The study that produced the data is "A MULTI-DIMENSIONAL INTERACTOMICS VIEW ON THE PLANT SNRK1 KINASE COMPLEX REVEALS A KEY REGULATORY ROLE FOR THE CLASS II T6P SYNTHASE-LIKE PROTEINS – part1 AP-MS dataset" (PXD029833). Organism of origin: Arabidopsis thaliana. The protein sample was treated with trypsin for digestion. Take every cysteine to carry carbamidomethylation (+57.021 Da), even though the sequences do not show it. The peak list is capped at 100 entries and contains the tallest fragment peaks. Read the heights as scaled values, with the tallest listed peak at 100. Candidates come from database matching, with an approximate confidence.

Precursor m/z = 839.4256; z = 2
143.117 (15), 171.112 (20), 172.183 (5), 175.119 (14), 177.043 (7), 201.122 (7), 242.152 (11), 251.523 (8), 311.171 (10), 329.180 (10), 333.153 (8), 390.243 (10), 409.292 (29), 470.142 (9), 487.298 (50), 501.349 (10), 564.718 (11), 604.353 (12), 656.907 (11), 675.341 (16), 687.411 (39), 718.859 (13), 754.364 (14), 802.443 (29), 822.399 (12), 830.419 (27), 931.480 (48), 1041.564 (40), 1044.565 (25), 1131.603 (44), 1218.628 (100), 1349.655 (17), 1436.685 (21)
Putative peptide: GLASMSSLEDSLPSKR
ID confidence: 99%
Modified residues: none; Formula: C69H120N20O26S; Calculated mass: 1676.8403 Da; Bond coverage: 12 of 15; Precursor neutral mass: 1676.837 Da; Residues the ladder does not order: G1-L2, S11-L12, S14-K15
Explained peaks: 1218.628 is y11+ | 487.298 is y4+ | 931.480 is y8+ | 1131.603 is y10+ | 687.411 is y6+ | 802.443 is y7+ | 830.419 is prec-H2O++ | 1044.565 is y9+ | 1436.685 is y13+ | 171.112 is b2+ | 1349.655 is y12+ | 675.341 is y12++ | 143.117 is a2+ | 175.119 is y1+ | 754.364 is y14++ | 718.859 is y13++ | 242.152 is b3+ | 311.171 is b4-H2O+ | 390.243 is y3+ | 329.180 is b4+ | 201.122 is internal-SL